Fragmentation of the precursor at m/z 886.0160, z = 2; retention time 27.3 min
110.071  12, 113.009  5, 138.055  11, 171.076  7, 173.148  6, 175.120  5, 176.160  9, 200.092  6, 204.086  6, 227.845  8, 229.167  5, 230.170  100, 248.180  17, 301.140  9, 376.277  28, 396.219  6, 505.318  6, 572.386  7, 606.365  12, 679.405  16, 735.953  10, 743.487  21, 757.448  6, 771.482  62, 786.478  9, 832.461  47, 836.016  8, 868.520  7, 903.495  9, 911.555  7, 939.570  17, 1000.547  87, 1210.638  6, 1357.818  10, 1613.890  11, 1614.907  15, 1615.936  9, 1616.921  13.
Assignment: [+229.1629]-VTIK[+100.0160]PAPETEK[+229.1629]
Confidence: good
Elemental formula: C74[13C]8H137N15[15N]2O25; Monoisotopic mass: 1770.0181 Da; Precursor error: -0.3 ppm; Explained intensity: 62%; Bonds covered: 6 of 10; From protein: Complement C3 (C3, P01024); Species: Homo sapiens; Neutral mass: 1770.017 Da
Assignments: whole tag at 230.170 | y_7 at 1000.547 | b_4 at 771.482 | y_5 at 832.461 | y_1 at 376.277 | a_4 at 743.487 | b_6 at 939.570 | y_3 at 606.365 | y_6 at 903.495 | y_2 at 505.318 | y_8-H2O at 1210.638

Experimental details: In terms of species, the sample is from Homo sapiens. Experimental condition: material: vitreous humor. Digestion was done with trypsin. Measured on Orbitrap Exploris 480 (HCD).